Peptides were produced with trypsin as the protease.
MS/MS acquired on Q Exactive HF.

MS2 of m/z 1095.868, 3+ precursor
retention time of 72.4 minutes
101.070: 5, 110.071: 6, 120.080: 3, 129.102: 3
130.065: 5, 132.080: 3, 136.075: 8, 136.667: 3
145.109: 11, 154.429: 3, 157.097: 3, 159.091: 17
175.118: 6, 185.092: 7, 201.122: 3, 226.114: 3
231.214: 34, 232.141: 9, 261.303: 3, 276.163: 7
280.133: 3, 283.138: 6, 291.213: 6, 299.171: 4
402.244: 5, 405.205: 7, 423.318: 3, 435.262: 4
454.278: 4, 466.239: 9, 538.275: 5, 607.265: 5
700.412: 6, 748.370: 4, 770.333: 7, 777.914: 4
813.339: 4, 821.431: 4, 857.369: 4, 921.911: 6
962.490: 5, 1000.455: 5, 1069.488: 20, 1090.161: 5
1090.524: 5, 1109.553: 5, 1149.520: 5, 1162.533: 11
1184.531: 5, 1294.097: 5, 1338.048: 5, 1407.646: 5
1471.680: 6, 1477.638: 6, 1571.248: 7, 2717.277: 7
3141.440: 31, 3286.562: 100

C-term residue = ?
Arginine, symbol R.

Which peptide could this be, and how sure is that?
(itraq4)-SLGANLFDRPQPNSPTVYDWLYSDETR
Est. probability: 0.99

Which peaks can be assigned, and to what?
imm Q at 101.070 | imm F at 120.080 | imm Y at 136.075 | tag ion at 145.109 | imm W at 159.091 | y1 at 175.118 | b1 at 232.141 | y2 at 276.163 | internal ANL at 299.171 | b3 at 402.244 | y3 at 405.205 | y5 at 607.265 | b6 at 700.412 | y6 at 770.333 | b13 2+ at 777.914 | b14 2+ at 821.431 | b8 at 962.490 | y8 at 1069.488 | y19 2+ at 1162.533 | y9 at 1184.531

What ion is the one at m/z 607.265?
The peak at m/z 607.265 comes from y5, that is, the last 5 residues (SDETR), charge 1+.